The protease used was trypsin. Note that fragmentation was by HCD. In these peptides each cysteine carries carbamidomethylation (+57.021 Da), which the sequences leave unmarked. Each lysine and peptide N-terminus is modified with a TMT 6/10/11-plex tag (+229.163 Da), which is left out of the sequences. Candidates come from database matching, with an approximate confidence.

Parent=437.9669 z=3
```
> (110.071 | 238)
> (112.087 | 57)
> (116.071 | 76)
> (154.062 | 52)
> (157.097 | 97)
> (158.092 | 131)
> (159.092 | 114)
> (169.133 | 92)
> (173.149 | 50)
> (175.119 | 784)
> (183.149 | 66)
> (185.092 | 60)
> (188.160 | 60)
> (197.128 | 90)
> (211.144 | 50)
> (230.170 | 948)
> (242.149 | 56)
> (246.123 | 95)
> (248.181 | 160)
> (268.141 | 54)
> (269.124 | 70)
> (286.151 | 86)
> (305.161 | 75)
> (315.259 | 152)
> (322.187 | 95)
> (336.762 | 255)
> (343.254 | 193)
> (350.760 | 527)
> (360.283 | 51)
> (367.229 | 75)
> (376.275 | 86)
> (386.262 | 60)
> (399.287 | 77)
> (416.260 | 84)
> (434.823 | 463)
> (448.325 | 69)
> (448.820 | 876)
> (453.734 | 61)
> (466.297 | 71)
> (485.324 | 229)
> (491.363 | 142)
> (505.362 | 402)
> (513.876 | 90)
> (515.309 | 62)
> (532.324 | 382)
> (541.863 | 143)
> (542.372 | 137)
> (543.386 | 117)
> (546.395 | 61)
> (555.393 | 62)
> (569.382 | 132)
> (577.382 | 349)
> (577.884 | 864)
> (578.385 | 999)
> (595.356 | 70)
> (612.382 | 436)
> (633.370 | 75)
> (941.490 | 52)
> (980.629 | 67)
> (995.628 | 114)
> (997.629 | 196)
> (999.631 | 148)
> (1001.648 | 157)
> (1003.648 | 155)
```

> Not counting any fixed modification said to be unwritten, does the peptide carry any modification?
No, there is none to report.

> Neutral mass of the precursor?
M = (m/z − 1.00728) × 3 = 1310.879 Da.

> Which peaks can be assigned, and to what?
{"112.087": "imm. R-NH3", "158.092": "y1-NH3+", "175.119": "y1+", "230.170": "intact tag", "286.151": "y2-NH3+", "315.259": "a1+", "343.254": "b1+", "350.760": "b2++", "399.287": "b3++", "416.260": "y3+", "448.820": "b4++", "485.324": "y6++", "505.362": "b5++", "595.356": "y5-NH3+", "612.382": "y5+"}

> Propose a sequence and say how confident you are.
  LKPVLQR 99%

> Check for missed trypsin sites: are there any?
There are none.